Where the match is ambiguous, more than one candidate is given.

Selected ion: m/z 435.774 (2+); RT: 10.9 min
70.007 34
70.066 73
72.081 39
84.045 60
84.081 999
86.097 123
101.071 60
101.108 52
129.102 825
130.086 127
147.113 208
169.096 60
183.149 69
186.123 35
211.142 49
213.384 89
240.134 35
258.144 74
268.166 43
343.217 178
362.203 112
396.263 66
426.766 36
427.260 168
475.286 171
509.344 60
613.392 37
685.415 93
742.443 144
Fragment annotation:
147.113  y1 +K
362.203  y3 +SQ
475.286  y4 +L
685.415  y6 +PI
343.217  y6++
742.443  y7 +G
186.123  b2 +KG
396.263  b4 +PI
509.344  b5 +L
129.102  y1-H2O
130.086  y1-NH3
258.144  y2-NH3
169.096  b2-NH3
101.108  a1
426.766  precursor-H2O++
427.260  precursor-NH3++
183.149  internal PI-CO
211.142  internal PI
268.166  internal GPI
70.066  imm(P)
84.045  imm(Q-NH3)
84.081  imm(K-NH3)
86.097  imm(L/I)
101.071  imm(Q)
Best hit: KGPILSQK
Reliability: 99%
Other contenders: n/a
Modified residues: none
Monoisotopic mass: 869.5335 Da
Bonds covered: 5 of 7
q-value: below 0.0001
Observed mass: 869.533 Da
Order taken from the database: P3-I4, S6-Q7

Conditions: The sample originates from Maribacter sp. MAR_2009_72. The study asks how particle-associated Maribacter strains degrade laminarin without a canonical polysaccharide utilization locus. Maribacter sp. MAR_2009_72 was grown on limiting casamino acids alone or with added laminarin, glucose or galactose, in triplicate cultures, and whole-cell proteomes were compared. The sample: strain: MAR_2009_72 (DSM 29384); material: cells; medium: HaHa_100V with 0.3 g/L casamino acids; treatment: galactose; dose: 2 g/L; time: harvest at OD600 0.25. Protease for the digest: trypsin. How were the spectra acquired? On Q Exactive HF, using HCD.